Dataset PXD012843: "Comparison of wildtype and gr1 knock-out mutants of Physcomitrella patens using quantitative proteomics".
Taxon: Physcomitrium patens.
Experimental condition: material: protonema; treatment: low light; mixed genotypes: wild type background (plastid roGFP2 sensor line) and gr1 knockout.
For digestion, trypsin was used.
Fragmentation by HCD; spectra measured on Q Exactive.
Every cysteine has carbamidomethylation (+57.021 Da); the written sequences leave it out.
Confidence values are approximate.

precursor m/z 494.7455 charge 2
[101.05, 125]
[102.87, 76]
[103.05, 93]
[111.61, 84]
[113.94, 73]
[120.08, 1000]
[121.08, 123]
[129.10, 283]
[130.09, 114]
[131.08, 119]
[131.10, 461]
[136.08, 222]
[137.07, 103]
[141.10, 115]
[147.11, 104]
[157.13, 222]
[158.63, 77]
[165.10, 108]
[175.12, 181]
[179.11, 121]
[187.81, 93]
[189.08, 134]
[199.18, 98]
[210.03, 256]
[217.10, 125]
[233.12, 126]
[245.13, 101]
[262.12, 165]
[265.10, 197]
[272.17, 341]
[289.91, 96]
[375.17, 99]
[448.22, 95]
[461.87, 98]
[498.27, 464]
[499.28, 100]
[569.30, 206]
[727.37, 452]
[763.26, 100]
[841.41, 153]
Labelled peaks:
ion	m/z
y1	175.12
y2	272.17
y4	498.27
y5	569.30
y7	727.37
y8	841.41
b2	262.12
imm(F)	120.08
Leading candidate: FNGTAPEPR, probability 99%
Precursor mass error: -1.0 ppm; Explained intensity: 41%; Backbone bonds with an ion: 6 of 8; Taxon: Physcomitrium patens; Measured neutral mass: 987.476 Da